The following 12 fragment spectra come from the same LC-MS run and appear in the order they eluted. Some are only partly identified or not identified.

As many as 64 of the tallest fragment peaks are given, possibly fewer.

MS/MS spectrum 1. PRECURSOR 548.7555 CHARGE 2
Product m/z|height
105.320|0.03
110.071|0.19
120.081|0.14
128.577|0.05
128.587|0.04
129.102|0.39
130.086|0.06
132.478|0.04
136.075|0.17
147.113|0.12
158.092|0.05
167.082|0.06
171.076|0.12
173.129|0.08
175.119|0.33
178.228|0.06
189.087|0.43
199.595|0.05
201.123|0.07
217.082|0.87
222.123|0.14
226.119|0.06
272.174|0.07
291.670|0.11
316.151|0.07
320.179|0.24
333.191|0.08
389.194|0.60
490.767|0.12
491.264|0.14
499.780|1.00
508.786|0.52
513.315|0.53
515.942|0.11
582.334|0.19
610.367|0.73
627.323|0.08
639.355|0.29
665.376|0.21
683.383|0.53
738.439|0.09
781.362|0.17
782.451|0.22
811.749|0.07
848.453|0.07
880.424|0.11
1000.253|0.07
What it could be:
1) SEVTS[Phospho]PIQR 98%
Protein: Pleckstrin homology domain containing, family A member 5 (Plekha5, E9Q6H8); Measured neutral mass: 1095.496 Da
Fragment matches: y1-NH3+ (158.09) | y1+ (175.12) | a2+ (189.09) | b2+ (217.08) | y5-H3PO4++ (291.67) | b3+ (316.15) | y4+ (513.32) | y5-H3PO4+ (582.33) | y6-H3PO4+ (683.38) | y6+ (781.36) | y7-H3PO4+ (782.45) | y7+ (880.42)

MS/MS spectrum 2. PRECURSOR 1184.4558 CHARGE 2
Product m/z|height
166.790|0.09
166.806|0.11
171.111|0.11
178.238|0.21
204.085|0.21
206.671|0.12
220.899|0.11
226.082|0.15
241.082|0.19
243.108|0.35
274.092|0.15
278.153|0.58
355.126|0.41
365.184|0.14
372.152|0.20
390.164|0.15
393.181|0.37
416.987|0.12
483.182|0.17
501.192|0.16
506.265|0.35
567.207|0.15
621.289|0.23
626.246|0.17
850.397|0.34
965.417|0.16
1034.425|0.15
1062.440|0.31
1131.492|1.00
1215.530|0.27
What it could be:
1) EENQTGPTTT[Phospho]PS[Phospho]DTQDLDMK 50%
2) EENQTGPT[Phospho]TTPS[Phospho]DTQDLDMK 15%
3) EENQTGPTT[Phospho]TPS[Phospho]DTQDLDMK 15%
4) EENQT[Phospho]GPTTTPS[Phospho]DTQDLDMK 10%
5) another sequence or form 10%
Same sequence; the site is what is uncertain.
Protein: Paralemmin-1 (Palm, Q9Z0P4); Measured neutral mass: 2366.897 Da
Fragment matches (top candidate): b2-H2O+ (241.08) | internal-NQ (243.11) | y2+ (278.15) | b3-H2O+ (355.13) | internal-ENQ (372.15) | y3+ (393.18) | b4-H2O+ (483.18) | b4+ (501.19) | y4+ (506.27) | y5+ (621.29) | y7+ (850.40) | y8+ (965.42) | y10-H3PO4+ (1131.49)

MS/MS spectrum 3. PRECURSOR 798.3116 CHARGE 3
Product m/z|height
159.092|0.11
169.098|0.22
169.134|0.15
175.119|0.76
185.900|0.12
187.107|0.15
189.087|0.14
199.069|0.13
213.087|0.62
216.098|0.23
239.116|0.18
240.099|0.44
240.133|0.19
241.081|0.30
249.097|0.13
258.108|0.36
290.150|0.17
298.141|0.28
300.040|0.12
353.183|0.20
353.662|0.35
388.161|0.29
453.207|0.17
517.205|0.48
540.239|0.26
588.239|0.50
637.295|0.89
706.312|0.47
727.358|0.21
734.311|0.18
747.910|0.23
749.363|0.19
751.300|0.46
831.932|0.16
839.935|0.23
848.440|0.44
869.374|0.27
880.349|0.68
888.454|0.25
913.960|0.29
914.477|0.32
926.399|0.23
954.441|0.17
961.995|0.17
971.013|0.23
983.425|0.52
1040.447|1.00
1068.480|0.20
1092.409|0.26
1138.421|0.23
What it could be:
1) SYHEAYEPDYGGGYS[Phospho]PSYDR 99%
Protein: Tight junction protein 2 (Tjp2, Q9Z0U1); Measured neutral mass: 2391.913 Da
Fragment matches: y1+ (175.12) | internal-PD (213.09) | y2+ (290.15) | y6-H3PO4++ (353.66) | b3+ (388.16) | y3+ (453.21) | b4+ (517.21) | y4+ (540.24) | b5+ (588.24) | y5+ (637.30) | y6-H3PO4+ (706.31) | b6+ (751.30) | y7-H3PO4+ (869.37) | b7+ (880.35) | y8-H3PO4+ (926.40) | y9-H3PO4+ (983.43) | y10-H3PO4+ (1040.45) | b9+ (1092.41) | y10+ (1138.42)

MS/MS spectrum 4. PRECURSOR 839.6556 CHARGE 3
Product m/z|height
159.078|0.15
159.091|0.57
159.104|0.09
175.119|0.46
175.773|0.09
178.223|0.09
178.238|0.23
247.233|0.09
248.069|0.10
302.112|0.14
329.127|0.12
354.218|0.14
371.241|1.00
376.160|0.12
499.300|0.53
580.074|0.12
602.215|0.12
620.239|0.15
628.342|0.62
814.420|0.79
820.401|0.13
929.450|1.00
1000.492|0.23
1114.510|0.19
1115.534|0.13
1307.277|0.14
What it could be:
1) SADC[Carbamidomethyl]SVQT[Phospho]DDEDNADWEQPVR 65%
2) SADC[Carbamidomethyl]S[Phospho]VQTDDEDNADWEQPVR 30%
Same sequence; the site is what is uncertain.
Protein: Protein bassoon (Bsn, O88737); Measured neutral mass: 2515.945 Da
Fragment matches (top candidate): b2+ (159.08) | imm(W) (159.09) | y1+ (175.12) | internal-C[Carbamidomethyl]S (248.07) | internal-DW (302.11) | y3-NH3+ (354.22) | y3+ (371.24) | y4+ (499.30) | b6-H2O+ (602.22) | b6+ (620.24) | y5+ (628.34) | y6+ (814.42) | y7+ (929.45) | y8+ (1000.49)

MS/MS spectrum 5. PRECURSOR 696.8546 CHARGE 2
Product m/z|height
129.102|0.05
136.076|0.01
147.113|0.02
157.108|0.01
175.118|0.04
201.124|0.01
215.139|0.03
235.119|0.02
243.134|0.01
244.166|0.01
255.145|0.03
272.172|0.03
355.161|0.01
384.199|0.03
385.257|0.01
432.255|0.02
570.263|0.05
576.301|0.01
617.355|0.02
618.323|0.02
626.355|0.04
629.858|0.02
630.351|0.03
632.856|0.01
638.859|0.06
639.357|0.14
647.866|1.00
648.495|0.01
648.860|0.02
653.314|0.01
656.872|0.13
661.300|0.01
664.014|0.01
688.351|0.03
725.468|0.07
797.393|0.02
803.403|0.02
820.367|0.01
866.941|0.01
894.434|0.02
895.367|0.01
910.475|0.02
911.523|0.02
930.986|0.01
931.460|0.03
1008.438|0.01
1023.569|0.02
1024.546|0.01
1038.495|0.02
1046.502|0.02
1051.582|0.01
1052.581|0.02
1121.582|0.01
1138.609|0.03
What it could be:
1) RSAS[Phospho]ADNLILPR 75%
2) RS[Phospho]ASADNLILPR 25%
Same sequence; the site is what is uncertain.
Protein: Cyclin-Y (Ccny, Q8BGU5); Measured neutral mass: 1391.695 Da
Fragment matches (top candidate): y1-H2O+ (157.11) | y1+ (175.12) | y2-NH3+ (255.15) | y2+ (272.17) | b4-H3PO4+ (384.20) | y3+ (385.26) | b6-H3PO4+ (570.26) | parent-H3PO4++ (647.87) | parent-NH3++ (688.35) | y6+ (725.47) | b8-H3PO4+ (797.39) | b8+ (895.37) | b9-H3PO4+ (910.48) | y8+ (911.52) | b9+ (1008.44) | b10-H3PO4+ (1023.57) | y10-H3PO4+ (1051.58) | y11-H3PO4+ (1138.61)

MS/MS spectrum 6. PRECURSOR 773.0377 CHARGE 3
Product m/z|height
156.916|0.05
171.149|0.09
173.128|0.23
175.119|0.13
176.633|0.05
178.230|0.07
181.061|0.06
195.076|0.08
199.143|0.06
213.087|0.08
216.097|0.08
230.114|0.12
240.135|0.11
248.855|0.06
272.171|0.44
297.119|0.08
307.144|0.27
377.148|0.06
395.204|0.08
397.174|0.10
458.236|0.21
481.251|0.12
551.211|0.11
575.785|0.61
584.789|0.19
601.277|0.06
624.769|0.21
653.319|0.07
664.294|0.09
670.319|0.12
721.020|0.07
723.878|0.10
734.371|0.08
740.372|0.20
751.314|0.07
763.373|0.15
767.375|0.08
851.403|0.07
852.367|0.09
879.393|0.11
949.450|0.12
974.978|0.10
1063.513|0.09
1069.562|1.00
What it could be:
1) RSEGALQVLDPGSRT[Phospho]PDGEPR 60%
2) RSEGALQVLDPGS[Phospho]RTPDGEPR 30%
Same sequence; the site is what is uncertain.
Protein: KN motif and ankyrin repeat domain-containing protein 3 (Kank3, Q9Z1P7); Measured neutral mass: 2316.091 Da
Fragment matches (top candidate): y1+ (175.12) | internal-DP (213.09) | y2+ (272.17) | y4+ (458.24) | y11-H3PO4++ (575.79) | y11++ (624.77) | y6+ (670.32) | parent-H3PO4+++ (740.37) | b10+ (1069.56)

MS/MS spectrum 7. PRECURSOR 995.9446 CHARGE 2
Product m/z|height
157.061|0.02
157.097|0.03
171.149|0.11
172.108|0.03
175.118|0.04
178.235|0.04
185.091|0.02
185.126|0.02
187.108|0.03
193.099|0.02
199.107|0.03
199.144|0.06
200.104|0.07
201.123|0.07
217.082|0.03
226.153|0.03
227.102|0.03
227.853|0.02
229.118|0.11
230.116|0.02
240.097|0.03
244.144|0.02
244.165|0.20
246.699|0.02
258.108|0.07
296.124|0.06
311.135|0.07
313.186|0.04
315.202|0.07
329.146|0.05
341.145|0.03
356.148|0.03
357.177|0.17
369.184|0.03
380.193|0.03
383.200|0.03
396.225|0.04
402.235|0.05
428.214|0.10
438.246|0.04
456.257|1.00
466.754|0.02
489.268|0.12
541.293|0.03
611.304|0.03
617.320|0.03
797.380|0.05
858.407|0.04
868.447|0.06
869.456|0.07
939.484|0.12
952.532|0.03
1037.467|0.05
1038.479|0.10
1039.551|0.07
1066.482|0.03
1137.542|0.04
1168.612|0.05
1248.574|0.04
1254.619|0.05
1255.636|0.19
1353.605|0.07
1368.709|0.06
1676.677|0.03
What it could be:
1) VEQALSEVAS[Phospho]S[Phospho]LQSSAPK 85%
2) VEQALS[Phospho]EVASS[Phospho]LQSSAPK 5%
Same sequence; the site is what is uncertain.
Protein: Tetratricopeptide repeat protein 7B (Ttc7b, E9Q6P5); Measured neutral mass: 1989.875 Da
Fragment matches (top candidate): a2+ (201.12) | y2-H2O+ (226.15) | b2+ (229.12) | y2+ (244.17) | internal-EQA-H2O (311.14) | internal-QAL (313.19) | y3+ (315.20) | internal-EQA (329.15) | b3+ (357.18) | y4+ (402.24) | b4+ (428.21) | y5+ (489.27) | b5+ (541.29) | b6-NH3+ (611.30) | y6+ (617.32) | y10-H3PO4+ (1037.47) | b15+ (1676.68)

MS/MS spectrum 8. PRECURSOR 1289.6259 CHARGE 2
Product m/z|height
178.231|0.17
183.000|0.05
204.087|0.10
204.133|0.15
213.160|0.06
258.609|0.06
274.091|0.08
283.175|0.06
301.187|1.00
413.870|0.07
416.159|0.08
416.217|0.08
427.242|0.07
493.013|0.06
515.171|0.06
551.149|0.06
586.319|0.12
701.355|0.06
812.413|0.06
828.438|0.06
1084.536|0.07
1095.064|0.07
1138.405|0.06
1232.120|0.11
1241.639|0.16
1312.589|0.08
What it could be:
1) VLT[Phospho]PTQVMNRPSSISWDGLDPGK 25%
2) VLTPTQVMNRPSS[Phospho]ISWDGLDPGK 20%
3) VLTPTQVMNRPSSIS[Phospho]WDGLDPGK 15%
4) VLTPTQVMNRPS[Phospho]SISWDGLDPGK 15%
5) another sequence or form 25%
Same sequence; the site is what is uncertain.
Measured neutral mass: 2577.237 Da
Fragment matches (top candidate): y2+ (204.13) | b2+ (213.16) | y3-H2O+ (283.18) | y3+ (301.19) | y4+ (416.22) | y6+ (586.32) | y7+ (701.36) | y20-NH3++ (1084.54)

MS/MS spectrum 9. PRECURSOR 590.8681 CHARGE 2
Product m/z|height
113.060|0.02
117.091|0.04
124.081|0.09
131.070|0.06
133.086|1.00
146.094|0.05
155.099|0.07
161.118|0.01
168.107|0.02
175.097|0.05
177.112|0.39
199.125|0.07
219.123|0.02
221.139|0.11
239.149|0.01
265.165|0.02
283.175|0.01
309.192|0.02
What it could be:
1) KKRPKPGGAGGK 60%
2) another sequence or form 40%
Measured neutral mass: 1179.722 Da
Fragment matches: -

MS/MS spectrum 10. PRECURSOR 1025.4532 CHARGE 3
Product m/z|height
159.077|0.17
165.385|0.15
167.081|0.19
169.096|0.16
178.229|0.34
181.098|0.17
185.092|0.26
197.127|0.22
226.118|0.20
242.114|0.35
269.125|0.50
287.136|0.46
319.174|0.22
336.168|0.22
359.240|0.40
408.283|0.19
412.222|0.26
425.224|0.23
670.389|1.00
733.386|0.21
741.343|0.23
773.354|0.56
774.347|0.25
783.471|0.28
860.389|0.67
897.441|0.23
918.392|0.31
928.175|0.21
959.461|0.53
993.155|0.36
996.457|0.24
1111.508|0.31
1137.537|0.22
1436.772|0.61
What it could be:
1) IYIDS[Phospho]PTNTSISAASFS[Phospho]SLVSPQGGDGSR 15%
2) IYIDS[Phospho]PTNTSISAAS[Phospho]FSSLVSPQGGDGSR 5%
3) IYIDS[Phospho]PTNTSISAASFSS[Phospho]LVSPQGGDGSR 5%
4) another sequence or form 75%
Same sequence; the site is what is uncertain.
Measured neutral mass: 3073.338 Da
Fragment matches (top candidate): y3+ (319.17) | y8+ (773.35) | y9+ (860.39) | y10+ (959.46)

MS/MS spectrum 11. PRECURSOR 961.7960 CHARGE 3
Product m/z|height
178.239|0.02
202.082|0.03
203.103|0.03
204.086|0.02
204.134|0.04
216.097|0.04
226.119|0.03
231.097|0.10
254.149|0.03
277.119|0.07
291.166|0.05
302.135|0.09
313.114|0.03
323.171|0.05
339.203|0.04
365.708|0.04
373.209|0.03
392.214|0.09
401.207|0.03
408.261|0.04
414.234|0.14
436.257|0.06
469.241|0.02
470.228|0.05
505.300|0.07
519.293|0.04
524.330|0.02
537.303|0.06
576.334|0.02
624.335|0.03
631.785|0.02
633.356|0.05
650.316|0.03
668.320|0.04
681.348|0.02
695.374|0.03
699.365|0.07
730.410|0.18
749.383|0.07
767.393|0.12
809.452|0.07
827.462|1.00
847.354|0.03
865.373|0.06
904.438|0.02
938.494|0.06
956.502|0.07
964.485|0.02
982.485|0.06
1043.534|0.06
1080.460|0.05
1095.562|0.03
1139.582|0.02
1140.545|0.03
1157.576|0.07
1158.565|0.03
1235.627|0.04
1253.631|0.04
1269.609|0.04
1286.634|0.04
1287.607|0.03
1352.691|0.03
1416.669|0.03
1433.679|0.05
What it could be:
1) TEAVS[Phospho]PTVSQLSAVFENSEPPGALTSGK 95%
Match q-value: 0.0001; Protein: Neurabin-1 (Ppp1r9a, H3BJD6); Measured neutral mass: 2882.366 Da
Fragment matches: internal-NS (202.08) | a2+ (203.10) | y2+ (204.13) | internal-SQ (216.10) | internal-PGA (226.12) | b2+ (231.10) | internal-FE (277.12) | y3+ (291.17) | b3+ (302.14) | internal-PPGA (323.17) | internal-PGAL (339.20) | y8++ (365.71) | a4+ (373.21) | y4+ (392.21) | b4+ (401.21) | y9++ (414.23) | internal-PPGAL (436.26) | b5-H3PO4+ (470.23) | y5+ (505.30) | internal-PPGALT (537.30) | y6+ (576.33) | y7+ (633.36) | b7-H3PO4+ (668.32) | y8+ (730.41) | b8-H3PO4+ (767.39) | y9-H2O+ (809.45) | y9+ (827.46) | b8-H2O+ (847.35) | b8+ (865.37) | y10-H2O+ (938.49) | y10+ (956.50) | b10-H3PO4+ (982.49) | y11+ (1043.53) | b10+ (1080.46) | b11-H3PO4+ (1095.56) | y12-NH3+ (1140.55) | y12+ (1157.58) | b13-H3PO4+ (1253.63) | y14-NH3+ (1416.67) | y14+ (1433.68)

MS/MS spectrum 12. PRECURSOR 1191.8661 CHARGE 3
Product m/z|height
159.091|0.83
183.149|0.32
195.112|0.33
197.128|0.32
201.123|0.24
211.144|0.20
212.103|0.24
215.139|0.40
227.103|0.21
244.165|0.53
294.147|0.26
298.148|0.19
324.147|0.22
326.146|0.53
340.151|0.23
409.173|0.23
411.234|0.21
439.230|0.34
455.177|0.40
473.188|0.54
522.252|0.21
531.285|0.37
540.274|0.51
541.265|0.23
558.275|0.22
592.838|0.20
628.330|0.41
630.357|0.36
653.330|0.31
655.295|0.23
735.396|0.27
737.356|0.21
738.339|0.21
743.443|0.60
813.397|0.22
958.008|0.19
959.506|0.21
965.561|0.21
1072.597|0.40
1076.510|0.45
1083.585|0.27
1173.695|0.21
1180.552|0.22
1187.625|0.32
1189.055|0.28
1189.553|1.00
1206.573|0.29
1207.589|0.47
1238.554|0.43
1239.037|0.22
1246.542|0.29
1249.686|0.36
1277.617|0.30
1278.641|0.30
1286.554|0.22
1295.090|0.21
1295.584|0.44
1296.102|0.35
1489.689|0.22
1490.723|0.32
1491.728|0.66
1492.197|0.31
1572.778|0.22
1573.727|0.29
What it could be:
1) ELDDISLTPDPEPTHEDS[Phospho]WEDLTDLVEQVR 65%
2) ELDDISLTPDPEPT[Phospho]HEDSWEDLTDLVEQVR 25%
Same sequence; the site is what is uncertain.
Protein: Isoform 3 of Protein RUFY3 (Rufy3, Q9D394-3); Measured neutral mass: 3572.576 Da
Fragment matches (top candidate): imm(W) (159.09) | a2+ (215.14) | b3-H2O+ (340.15) | b4-H2O+ (455.18) | b4+ (473.19) | y4+ (531.29) | y5+ (630.36) | b6-H2O+ (655.30) | y6+ (743.44) | y8+ (959.51) | y9+ (1072.60) | y10+ (1187.63) | y20-H3PO4++ (1189.06) | y21-H2O++ (1286.55) | y22-H3PO4++ (1295.09) | y22-H3PO4++ isotope (1295.58)

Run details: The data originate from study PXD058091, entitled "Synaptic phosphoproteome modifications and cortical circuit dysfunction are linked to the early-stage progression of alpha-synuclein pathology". The material is from Mus musculus. Recorded for this sample: strain: C57; material: sensorimotor cortex homogenate; treatment: alpha-synuclein preformed fibrils; time: 3 months post-injection; extract: phosphopeptide enrichment (PolyMAC). The peptides result from digestion with trypsin. Acquired on Orbitrap Fusion Lumos with HCD.